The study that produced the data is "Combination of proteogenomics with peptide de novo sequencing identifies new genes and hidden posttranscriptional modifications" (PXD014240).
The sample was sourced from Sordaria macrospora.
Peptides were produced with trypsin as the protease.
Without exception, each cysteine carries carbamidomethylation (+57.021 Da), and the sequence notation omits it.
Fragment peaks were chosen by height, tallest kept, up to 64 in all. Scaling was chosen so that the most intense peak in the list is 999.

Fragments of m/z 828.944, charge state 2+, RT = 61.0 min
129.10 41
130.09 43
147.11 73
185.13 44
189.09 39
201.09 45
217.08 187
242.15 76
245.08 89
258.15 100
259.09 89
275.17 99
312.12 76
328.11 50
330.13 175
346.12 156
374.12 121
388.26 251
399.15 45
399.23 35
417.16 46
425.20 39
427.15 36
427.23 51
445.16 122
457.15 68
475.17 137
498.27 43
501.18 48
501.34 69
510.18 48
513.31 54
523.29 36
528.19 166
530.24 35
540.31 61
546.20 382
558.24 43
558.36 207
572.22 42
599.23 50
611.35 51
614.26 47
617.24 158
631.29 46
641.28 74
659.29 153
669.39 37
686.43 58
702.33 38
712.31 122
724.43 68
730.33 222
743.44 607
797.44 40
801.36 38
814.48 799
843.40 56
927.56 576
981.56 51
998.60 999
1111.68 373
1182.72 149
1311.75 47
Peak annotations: 129.10 -> y1-H2O | 130.09 -> y1-NH3 | 147.11 -> y1 | 185.13 -> AI internal | 189.09 -> a2 | 201.09 -> EA internal | 217.08 -> b2 | 242.15 -> LQ internal | 245.08 -> DE internal | 258.15 -> y2-NH3 | 259.09 -> EE internal | 275.17 -> y2 | 312.12 -> EEA-H2O internal | 328.11 -> b3-H2O | 330.13 -> EEA internal | 346.12 -> b3 | 374.12 -> DEE internal | 388.26 -> y3 | 399.23 -> y8-NH3++ | 445.16 -> DEEA internal | 457.15 -> b4-H2O | 475.17 -> b4 | 501.34 -> y4 | 528.19 -> b5-H2O | 546.20 -> b5 | 558.36 -> y5 | 631.29 -> a6 | 641.28 -> b6-H2O | 659.29 -> b6 | 669.39 -> y6-NH3 | 686.43 -> y6 | 702.33 -> a7 | 712.31 -> b7-H2O | 730.33 -> b7 | 743.44 -> y7 | 797.44 -> y8-NH3 | 814.48 -> y8 | 843.40 -> b8 | 927.56 -> y9 | 998.60 -> y10 | 1111.68 -> y11 | 1182.72 -> y12
Interpretation: TDEEAIAIAGQGILQK
Match confidence: confident
Molecular formula: C71H121N19O26; Monoisotopic mass: 1655.8730 Da; Matched intensity: 87%; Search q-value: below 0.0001; Protein: Polyketide synthase protein (SMACR_07685, A0A8S8ZY07); Species: Sordaria macrospora